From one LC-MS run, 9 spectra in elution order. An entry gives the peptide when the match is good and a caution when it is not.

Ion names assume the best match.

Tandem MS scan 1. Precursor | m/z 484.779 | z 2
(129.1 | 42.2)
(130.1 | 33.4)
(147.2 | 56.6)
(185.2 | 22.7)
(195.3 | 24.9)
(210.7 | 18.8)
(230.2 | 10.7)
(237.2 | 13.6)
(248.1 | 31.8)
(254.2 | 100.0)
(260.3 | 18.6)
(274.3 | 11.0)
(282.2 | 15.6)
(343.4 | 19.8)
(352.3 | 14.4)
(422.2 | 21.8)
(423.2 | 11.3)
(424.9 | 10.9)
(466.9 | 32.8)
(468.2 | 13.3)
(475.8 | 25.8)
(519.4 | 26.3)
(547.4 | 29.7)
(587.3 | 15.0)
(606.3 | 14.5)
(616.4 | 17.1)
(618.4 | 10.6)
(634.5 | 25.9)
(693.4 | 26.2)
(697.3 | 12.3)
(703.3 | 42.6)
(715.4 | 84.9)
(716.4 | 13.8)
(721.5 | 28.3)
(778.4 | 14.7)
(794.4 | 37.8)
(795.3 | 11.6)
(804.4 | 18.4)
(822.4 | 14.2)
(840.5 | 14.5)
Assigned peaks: 147.2 (y(1) +K), 248.1 (y(2) +T), 422.2 (y(4) +SS), 618.4 (y(6) +PV), 715.4 (y(7) +P), 254.2 (b(2) +PR), 547.4 (b(5) +PPV), 634.5 (b(6) +S), 721.5 (b(7) +S), 822.4 (b(8) +T), 129.1 (y(1)-H2O), 230.2 (y(2)-H2O), 237.2 (b(2)-NH3), 616.4 (b(6)-H2O), 703.3 (b(7)-H2O), 804.4 (b(8)-H2O), 475.8 (precursor-H2O++), 716.4 (y(7) 13C)
Candidate sequences: {"PRPPVSSTK": "confident"}
From protein: Nuclear cap-binding protein subunit 3 (NCBP3, Q53F19) | Species: Homo sapiens

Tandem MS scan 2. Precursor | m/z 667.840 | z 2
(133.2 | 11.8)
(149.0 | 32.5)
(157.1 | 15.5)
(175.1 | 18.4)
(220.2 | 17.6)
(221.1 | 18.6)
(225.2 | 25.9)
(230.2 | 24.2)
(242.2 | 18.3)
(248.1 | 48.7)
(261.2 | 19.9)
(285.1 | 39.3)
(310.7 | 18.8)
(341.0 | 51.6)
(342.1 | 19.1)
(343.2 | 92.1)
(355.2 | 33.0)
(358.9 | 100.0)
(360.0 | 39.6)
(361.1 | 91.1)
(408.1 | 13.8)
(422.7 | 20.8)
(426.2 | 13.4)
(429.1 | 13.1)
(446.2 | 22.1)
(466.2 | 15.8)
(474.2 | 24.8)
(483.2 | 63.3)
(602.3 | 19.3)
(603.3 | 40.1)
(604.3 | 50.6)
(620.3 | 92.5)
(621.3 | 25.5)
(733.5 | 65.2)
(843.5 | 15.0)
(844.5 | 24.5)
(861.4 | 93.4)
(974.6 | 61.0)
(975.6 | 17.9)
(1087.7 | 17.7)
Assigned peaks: 175.1 (y(1) +R), 426.2 (y(3) +HN), 483.2 (y(4) +G), 620.3 (y(5) +H), 310.7 (y(5)++), 733.5 (y(6) +I), 861.4 (y(7) +Q), 974.6 (y(8) +I), 1087.7 (y(9) +L), 248.1 (b(2) +C[Carbamidomethyl]S), 361.1 (b(3) +L), 474.2 (b(4) +I), 602.3 (b(5) +Q), 157.1 (y(1)-H2O), 408.1 (y(3)-H2O), 466.2 (y(4)-NH3), 603.3 (y(5)-NH3), 844.5 (y(7)-NH3), 230.2 (b(2)-H2O), 343.2 (b(3)-H2O), 133.2 (a(1)), 220.2 (a(2)), 446.2 (a(4)), 621.3 (y(5) 13C), 975.6 (y(8) 13C)
Candidate sequences: {"C[Carbamidomethyl]SLIQIHGHNR": "confident"}
From protein: N-alpha-acetyltransferase 35, NatC auxiliary subunit (NAA35, Q5VZE5) | Species: Homo sapiens

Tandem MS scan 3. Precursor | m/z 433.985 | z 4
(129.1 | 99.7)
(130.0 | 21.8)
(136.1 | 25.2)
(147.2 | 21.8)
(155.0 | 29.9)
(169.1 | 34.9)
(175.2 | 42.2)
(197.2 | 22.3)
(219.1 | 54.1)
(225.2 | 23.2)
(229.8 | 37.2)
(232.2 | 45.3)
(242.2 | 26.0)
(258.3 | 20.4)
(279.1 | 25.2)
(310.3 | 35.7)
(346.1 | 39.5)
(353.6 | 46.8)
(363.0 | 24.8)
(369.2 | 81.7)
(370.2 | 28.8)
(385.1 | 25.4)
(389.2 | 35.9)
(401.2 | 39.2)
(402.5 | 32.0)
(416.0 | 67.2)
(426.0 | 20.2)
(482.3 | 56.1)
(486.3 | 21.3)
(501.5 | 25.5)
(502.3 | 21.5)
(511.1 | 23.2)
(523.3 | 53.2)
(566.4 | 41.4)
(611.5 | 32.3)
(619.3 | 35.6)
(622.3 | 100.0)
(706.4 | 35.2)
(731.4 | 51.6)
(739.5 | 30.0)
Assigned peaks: 175.2 (y(1) +R), 232.2 (y(2) +G), 369.2 (y(3) +H), 482.3 (y(4) +L), 619.3 (y(5) +H), 310.3 (y(5)++), 706.4 (y(6) +S), 511.1 (y(9)++ +ENA), 242.2 (b(2) +LK), 486.3 (b(4) +FP), 225.2 (b(2)-NH3), 389.2 (y(7)++ or b(3)), 370.2 (y(3) 13C)
Candidate sequences: {"LKFPVQENASHLHGR": "confident"}
From protein: Ferry endosomal RAB5 effector complex subunit 3 (FERRY3, Q9NQ89) | Species: Homo sapiens

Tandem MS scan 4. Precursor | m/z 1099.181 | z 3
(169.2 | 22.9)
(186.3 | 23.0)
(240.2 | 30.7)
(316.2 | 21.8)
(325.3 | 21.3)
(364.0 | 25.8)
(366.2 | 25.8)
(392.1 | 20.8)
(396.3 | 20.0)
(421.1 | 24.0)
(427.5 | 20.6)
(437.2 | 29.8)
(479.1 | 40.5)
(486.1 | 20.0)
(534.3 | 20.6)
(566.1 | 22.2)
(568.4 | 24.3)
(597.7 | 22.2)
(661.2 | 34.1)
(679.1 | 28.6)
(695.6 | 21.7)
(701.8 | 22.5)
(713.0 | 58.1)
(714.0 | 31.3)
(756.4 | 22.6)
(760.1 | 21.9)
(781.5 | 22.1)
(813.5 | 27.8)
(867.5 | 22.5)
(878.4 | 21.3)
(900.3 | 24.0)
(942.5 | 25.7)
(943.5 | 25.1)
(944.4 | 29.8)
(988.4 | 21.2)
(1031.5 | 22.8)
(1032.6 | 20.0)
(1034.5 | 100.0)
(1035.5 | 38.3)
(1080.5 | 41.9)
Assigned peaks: 392.1 (y(4)), 479.1 (y(5) +S), 240.2 (y(5)++), 988.4 (y(10)), 1080.5 (y(33)+++), 568.4 (b(7)), 944.4 (b(10) +C[Carbamidomethyl]SE), 1031.5 (b(11) +S), 781.5 (b(16)++), 366.2 (b(5)-H2O), 437.2 (b(6)-H2O), 713.0 (y(22)+++ or y(7))
Candidate sequences: {"GSAPAALC[Carbamidomethyl]SESQSPAFLGTSSSTLTSSPHSGTSK": "possible"}

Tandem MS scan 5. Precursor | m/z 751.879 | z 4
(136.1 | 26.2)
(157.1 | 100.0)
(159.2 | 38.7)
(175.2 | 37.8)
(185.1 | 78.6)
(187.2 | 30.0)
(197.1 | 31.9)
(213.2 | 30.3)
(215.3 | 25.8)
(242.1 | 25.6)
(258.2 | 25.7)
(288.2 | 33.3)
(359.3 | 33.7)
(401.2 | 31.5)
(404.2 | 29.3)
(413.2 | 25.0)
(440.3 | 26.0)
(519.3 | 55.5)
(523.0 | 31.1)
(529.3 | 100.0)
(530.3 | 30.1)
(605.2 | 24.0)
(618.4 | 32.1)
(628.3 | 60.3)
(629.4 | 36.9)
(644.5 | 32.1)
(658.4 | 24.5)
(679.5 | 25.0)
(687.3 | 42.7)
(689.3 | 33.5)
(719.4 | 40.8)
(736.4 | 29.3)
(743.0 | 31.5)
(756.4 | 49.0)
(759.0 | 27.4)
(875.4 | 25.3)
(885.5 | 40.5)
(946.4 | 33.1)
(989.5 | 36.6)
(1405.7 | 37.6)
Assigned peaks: 175.2 (y(1) +R), 288.2 (y(2) +I), 359.3 (y(3) +A), 529.3 (y(5) +GL), 628.3 (y(6) +V), 756.4 (y(7) +Q), 885.5 (y(8) +E), 1405.7 (y(12)), 185.1 (b(2) +LA), 157.1 (a(2) or y(1)-H2O), 136.1 (Y immonium), 530.3 (y(5) 13C)
Candidate sequences: {"LAIEAGFHHIDSAHVYNNEEQVGLAIR isolated at M+1": "probable"}
From protein: Aldo-keto reductase family 1 member C2 (AKR1C2, P52895) | Species: Homo sapiens

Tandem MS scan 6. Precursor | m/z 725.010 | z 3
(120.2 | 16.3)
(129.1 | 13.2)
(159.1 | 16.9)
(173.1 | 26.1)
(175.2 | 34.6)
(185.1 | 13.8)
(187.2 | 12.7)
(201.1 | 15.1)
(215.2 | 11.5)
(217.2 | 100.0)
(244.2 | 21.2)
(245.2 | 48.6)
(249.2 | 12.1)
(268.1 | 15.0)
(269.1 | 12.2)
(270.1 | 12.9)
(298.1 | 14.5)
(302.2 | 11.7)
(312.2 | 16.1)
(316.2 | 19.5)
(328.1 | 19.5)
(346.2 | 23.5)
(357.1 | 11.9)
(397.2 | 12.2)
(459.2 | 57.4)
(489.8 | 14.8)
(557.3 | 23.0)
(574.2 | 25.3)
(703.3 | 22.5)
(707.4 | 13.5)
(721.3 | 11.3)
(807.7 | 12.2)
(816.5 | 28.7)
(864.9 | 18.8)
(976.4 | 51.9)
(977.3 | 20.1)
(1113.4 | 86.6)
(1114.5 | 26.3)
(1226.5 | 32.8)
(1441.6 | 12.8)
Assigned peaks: 175.2 (y(1) +R), 312.2 (y(2) +H), 459.2 (y(3) +F), 574.2 (y(4) +D), 703.3 (y(5) +E), 816.5 (y(6) +I), 976.4 (y(7) +C[Carbamidomethyl]), 1113.4 (y(8) +H), 1226.5 (y(9) +I), 1441.6 (y(11) +SQ), 721.3 (y(11)++), 807.7 (y(13)++ +AT), 864.9 (y(14)++ +D), 245.2 (b(2) +PF), 346.2 (b(3) +T), 316.2 (b(6)++ +VDA), 328.1 (b(3)-H2O), 217.2 (a(2)), 557.3 (y(4)-NH3 or y(8)++), 120.2 (F immonium), 977.3 (y(7) 13C), 1114.5 (y(8) 13C)
Candidate sequences: {"PFTVDATSQIHC[Carbamidomethyl]IEDFHR": "confident"}
From protein: Thyroid receptor-interacting protein 6 (TRIP6, Q15654) | Species: Homo sapiens

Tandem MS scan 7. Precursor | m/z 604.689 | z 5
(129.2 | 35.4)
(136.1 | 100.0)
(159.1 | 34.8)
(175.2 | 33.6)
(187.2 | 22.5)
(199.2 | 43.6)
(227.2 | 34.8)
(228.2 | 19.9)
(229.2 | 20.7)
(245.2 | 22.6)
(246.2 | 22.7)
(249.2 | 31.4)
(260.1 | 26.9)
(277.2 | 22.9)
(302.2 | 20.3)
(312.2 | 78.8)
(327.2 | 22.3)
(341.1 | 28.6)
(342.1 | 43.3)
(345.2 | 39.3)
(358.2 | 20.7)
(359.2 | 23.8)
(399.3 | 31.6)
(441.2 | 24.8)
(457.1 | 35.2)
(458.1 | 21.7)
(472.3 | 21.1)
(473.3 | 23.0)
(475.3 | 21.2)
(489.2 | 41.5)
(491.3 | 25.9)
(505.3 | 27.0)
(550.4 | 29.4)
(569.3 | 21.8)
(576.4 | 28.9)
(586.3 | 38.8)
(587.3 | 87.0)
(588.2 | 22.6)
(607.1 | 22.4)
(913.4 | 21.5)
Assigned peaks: 175.2 (y(1) +R), 312.2 (y(2) +H), 913.4 (y(7)), 457.1 (y(7)++), 550.4 (y(8)++ +W), 607.1 (y(9)++ +L), 187.2 (b(2) +GE), 136.1 (Y immonium), 159.1 (W immonium)
Candidate sequences: {"GEKPN[Deamidated]GEINSILLDYYLWDYAHDHR": "possible", "GEKPNGEIN[Deamidated]SILLDYYLWDYAHDHR": "unlikely"}

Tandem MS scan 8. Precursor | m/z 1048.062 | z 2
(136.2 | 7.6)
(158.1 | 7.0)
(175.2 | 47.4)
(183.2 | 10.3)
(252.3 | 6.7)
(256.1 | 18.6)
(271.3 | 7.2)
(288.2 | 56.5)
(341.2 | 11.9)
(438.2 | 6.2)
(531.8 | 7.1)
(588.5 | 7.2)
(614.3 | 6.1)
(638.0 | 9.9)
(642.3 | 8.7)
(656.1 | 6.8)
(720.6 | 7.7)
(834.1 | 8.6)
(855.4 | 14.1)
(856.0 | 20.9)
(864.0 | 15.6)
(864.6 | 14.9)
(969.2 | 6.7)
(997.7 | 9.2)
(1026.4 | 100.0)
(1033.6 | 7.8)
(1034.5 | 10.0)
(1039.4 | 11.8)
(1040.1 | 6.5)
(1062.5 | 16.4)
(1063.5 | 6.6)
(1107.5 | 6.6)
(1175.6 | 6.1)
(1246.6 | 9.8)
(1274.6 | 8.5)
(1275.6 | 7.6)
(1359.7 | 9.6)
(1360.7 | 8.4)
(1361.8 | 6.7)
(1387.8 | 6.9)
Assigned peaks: 175.2 (y(1) +R), 288.2 (y(2) +L), 1033.6 (y(8)), 864.0 (y(15)++), 969.2 (y(17)++ +PL), 997.7 (y(18)++ +G), 256.1 (b(3) +TGP), 1062.5 (b(11)), 1175.6 (b(12) +I), 1274.6 (b(13) +V), 1387.8 (b(14) +I), 158.1 (y(1)-NH3), 271.3 (y(2)-NH3), 341.2 (a(4)), 438.2 (a(5)), 1034.5 (a(11)), 1246.6 (a(13)), 1359.7 (a(14)), 1039.4 (precursor-H2O++), 136.2 (Y immonium), 1063.5 (b(11) 13C), 1275.6 (b(13) 13C)
Candidate sequences: {"TGPLPPGPPPEIVIYQELR + a sodium ion in place of a proton (+21.982 Da) (site open)": "probable"}
From protein: Prostaglandin reductase 1 (PTGR1, Q14914) | Species: Homo sapiens

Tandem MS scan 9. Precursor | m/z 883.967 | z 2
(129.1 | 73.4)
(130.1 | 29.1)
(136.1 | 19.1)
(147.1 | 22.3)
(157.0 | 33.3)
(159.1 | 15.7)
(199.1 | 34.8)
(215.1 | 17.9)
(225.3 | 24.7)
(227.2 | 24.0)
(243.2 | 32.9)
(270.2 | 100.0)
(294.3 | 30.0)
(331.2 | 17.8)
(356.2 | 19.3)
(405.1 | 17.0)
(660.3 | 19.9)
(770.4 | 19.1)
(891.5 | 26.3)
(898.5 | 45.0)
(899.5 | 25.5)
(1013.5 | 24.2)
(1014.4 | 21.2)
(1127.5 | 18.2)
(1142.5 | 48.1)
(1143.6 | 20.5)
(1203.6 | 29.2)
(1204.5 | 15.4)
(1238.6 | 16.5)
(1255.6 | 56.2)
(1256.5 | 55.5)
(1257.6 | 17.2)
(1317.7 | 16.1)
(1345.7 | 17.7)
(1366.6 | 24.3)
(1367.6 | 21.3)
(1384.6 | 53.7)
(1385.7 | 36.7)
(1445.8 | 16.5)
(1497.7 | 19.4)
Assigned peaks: 147.1 (y(1) +K), 294.3 (y(2) +F), 1013.5 (y(8)), 1142.5 (y(9) +E), 1255.6 (y(10) +I), 1384.6 (y(11) +E), 1497.7 (y(12) +L), 157.0 (b(2) +GV), 270.2 (b(3) +L), 891.5 (b(8)), 1345.7 (b(12)), 405.1 (y(3)-NH3), 1238.6 (y(10)-NH3), 1366.6 (y(11)-H2O), 129.1 (a(2)), 1445.8 (a(13)), 1143.6 (y(9) 13C), 1256.5 (y(10) 13C), 1385.7 (y(11) 13C)
Candidate sequences: {"GVLLEIEDLQVNQFK + a sodium ion in place of a proton (+21.982 Da) (site open)": "probable"}
From protein: Ras GTPase-activating-like protein IQGAP1 (IQGAP1, P46940) | Species: Homo sapiens

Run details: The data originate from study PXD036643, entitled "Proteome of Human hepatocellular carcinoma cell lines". In terms of species, the sample is from Homo sapiens. Proteomic profiling of nine commonly used hepatocellular carcinoma cell lines, with each cell line's digest fractionated by high-pH reversed-phase chromatography into six fractions and analysed by data-dependent LC-MS/MS. The aim is a proteome overview of the cell lines and a spectral library for DIA quantification. The runs here are the six fractions of one replicate of the HCCLM3 cell line. The sample: run type: fraction series; strain: HCCLM3; material: cultured cells; health: hepatocellular carcinoma; medium: DMEM with 10% fetal bovine serum; extract: whole-cell lysate tryptic peptides, high-pH reversed-phase fractionated; fraction: 5. Digestion was done with trypsin. The mass spectrometer used was Q Exactive HF, with HCD as the fragmentation method. Fragment masses are of low resolution, good to about 0.5 m/z.